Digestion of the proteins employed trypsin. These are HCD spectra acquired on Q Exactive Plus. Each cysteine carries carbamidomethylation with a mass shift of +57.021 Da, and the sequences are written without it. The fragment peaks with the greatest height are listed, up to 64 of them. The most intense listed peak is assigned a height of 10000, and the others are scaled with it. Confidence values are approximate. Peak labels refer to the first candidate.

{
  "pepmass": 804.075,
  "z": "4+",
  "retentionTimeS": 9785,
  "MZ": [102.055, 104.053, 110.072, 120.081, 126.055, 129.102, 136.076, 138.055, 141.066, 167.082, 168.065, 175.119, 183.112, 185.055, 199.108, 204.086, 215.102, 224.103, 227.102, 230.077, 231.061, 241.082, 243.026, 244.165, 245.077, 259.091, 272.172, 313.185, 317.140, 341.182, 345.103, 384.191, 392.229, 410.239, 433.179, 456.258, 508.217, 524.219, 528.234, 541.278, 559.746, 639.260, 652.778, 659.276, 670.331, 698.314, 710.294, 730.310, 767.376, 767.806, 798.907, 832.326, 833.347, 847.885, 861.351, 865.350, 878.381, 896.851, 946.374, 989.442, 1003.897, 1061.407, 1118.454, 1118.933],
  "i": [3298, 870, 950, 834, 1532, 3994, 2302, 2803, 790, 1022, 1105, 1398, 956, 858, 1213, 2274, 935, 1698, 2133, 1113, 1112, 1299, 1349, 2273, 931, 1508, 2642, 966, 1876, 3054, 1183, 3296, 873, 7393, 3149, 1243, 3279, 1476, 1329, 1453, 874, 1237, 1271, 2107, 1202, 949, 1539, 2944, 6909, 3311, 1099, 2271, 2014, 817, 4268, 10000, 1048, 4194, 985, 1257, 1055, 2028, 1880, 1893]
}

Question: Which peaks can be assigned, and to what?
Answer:
102.055 → immonium E
104.053 → immonium M
129.102 → y1-H2O
199.108 → PE-CO internal
215.102 → VD internal
227.102 → PE internal
230.077 → DN internal
231.061 → DD internal
241.082 → EE-H2O internal
244.165 → y2
245.077 → DE internal
259.091 → EE internal
313.185 → y3-H3PO4
317.140 → b2
345.103 → DDN internal
384.191 → y7-H3PO4 2+
410.239 → y4-H3PO4
433.179 → y7 2+
508.217 → y4
528.234 → b4
541.278 → y5-H3PO4
559.746 → b9 2+
639.260 → y5
652.778 → b11 2+
659.276 → b5
670.331 → y6-H3PO4
710.294 → b12 2+
730.310 → b6
767.376 → y7-H3PO4
767.806 → b13 2+
832.326 → b14 2+
861.351 → b7
865.350 → y7
896.851 → b15 2+
946.374 → b16 2+
989.442 → b8
1003.897 → b17 2+
1061.407 → b18 2+

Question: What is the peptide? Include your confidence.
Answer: RCPNMAMKEADDDEEVDDNIPEMPS[Phospho]PK [secure, 99%]

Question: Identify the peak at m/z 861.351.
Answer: The ion at m/z 861.351 is b7, corresponding to the first 7 residues (RCPNMAM), charge 1+.